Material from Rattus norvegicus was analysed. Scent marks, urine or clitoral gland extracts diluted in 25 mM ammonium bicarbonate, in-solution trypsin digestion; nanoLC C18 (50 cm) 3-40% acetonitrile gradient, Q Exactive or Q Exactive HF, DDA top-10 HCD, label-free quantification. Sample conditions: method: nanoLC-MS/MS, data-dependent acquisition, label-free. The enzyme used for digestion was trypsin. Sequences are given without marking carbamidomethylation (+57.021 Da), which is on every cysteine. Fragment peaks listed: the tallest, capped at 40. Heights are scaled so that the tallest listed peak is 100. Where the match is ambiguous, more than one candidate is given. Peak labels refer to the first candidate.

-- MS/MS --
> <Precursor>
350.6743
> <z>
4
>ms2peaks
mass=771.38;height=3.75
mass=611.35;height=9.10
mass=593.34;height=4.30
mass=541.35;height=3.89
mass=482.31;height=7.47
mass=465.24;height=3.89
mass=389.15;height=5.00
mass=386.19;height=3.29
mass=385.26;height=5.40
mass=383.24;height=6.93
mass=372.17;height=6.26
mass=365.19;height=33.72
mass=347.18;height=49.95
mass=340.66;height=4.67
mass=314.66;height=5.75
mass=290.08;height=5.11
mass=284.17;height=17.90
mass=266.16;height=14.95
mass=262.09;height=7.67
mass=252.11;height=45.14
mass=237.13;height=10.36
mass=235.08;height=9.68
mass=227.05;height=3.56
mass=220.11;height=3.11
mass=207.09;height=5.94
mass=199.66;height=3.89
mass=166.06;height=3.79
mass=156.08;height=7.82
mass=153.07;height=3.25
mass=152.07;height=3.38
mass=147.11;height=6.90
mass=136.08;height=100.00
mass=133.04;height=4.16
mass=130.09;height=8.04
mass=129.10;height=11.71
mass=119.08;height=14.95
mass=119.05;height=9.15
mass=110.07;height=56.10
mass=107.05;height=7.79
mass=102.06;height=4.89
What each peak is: 147.11 y1, 284.17 y2, 383.24 y3, 482.31 y4, 611.35 y5, 771.38 y6, 386.19 y6²⁺, 252.11 b2, 365.19 b3, 129.10 y1-H2O, 130.09 y1-NH3, 266.16 y2-H2O, 593.34 y5-H2O, 235.08 b2-NH3, 347.18 b3-H2O, 237.13 internal VH, 262.09 internal TC, 290.08 internal CE, 389.15 internal CEV, 465.24 internal EVVH, 102.06 immonium E, 110.07 immonium H, 133.04 immonium C(cam), 136.08 immonium Y
Likeliest peptide: HNLYTCEVVHK, probability 99%
Modifications: only the fixed ones | Elemental formula: C61H94N18O18S | Theoretical neutral mass: 1398.6714 Da | Cleavages seen: 8 of 10 | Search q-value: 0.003 | Measured neutral mass: 1398.668 Da | Order taken from the database: H1-N2, Y4-T5